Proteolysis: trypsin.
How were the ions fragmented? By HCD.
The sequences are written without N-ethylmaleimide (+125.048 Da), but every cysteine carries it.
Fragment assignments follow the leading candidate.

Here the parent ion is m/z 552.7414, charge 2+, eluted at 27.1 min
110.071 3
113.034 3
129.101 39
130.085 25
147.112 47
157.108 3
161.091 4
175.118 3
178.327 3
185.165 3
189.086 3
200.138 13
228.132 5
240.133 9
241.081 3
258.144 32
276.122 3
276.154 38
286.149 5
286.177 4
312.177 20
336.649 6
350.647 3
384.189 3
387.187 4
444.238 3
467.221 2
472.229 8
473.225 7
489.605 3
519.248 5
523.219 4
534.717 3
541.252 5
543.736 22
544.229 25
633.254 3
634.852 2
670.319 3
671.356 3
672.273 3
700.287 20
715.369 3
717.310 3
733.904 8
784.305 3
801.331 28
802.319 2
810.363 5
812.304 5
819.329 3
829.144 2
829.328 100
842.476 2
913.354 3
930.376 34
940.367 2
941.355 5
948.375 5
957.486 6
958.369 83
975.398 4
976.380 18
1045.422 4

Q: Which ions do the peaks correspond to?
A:
829.328: b5
958.369: b6
147.112: y1
129.101: y1-H2O
276.154: y2
930.376: a6
258.144: y2-H2O
801.331: a5
544.229: parent-NH3++
130.085: y1-NH3
543.736: parent-H2O++
700.287: b4
472.229: b3
948.375: y6
812.304: b5-NH3
286.149: b2
387.187: y3-H2O
350.647: b4++
444.238: a3
633.254: y4
819.329: y5
940.367: b6-H2O

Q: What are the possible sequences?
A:
- REWCEEK: confident, 99%

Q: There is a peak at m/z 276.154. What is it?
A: The annotation at m/z 276.154 is y2, which stands for the last 2 residues (EK), charge 1+.

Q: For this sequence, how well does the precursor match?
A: Calculated m/z 552.7426 implies an error of -2.1 ppm.

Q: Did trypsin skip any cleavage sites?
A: 1 found, after R1.